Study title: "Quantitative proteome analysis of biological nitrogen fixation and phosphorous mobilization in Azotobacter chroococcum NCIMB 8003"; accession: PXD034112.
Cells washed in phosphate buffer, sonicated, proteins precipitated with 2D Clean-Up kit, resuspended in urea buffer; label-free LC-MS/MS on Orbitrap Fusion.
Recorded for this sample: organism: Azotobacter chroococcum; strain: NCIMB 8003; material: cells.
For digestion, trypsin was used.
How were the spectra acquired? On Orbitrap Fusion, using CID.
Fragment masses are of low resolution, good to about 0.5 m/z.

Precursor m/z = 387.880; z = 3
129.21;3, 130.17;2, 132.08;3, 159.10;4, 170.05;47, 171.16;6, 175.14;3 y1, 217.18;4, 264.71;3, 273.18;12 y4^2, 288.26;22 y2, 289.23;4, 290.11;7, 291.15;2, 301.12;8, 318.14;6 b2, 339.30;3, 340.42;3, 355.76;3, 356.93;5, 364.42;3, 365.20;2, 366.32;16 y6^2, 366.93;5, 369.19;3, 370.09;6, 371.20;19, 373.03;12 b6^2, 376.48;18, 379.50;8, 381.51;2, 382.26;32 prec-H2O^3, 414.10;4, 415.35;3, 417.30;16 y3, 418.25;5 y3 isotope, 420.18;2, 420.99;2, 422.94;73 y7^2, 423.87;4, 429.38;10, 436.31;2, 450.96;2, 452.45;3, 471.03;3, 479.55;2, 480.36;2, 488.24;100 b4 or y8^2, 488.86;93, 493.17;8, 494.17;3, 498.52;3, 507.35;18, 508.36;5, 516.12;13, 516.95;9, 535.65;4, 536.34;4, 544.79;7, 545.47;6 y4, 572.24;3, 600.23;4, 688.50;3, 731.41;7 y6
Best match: WMIGEKEIR
ID confidence: secure, 99%
Monoisotopic mass: 1160.6012 Da
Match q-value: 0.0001